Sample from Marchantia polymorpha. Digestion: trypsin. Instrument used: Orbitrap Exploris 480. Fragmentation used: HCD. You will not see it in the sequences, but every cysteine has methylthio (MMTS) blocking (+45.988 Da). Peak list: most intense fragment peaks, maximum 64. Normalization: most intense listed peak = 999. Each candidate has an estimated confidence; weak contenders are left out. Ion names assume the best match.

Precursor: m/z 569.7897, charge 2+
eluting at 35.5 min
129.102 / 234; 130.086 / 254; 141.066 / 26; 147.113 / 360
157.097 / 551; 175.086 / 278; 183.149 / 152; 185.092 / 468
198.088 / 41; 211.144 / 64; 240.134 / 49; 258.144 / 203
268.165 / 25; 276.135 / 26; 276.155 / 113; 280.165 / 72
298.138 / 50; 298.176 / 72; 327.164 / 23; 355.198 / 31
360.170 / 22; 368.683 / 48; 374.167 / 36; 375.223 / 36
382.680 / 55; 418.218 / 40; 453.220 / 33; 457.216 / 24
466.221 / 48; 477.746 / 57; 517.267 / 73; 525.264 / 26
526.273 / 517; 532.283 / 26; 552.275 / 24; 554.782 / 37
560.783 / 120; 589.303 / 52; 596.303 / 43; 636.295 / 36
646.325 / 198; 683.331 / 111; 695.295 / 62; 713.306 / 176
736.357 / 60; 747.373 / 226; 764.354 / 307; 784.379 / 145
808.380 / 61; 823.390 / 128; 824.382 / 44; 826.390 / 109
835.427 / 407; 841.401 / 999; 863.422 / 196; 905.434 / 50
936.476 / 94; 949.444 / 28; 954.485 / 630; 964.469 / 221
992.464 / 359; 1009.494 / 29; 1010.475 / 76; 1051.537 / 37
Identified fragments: nothing assigned
Peptide candidates: no confident match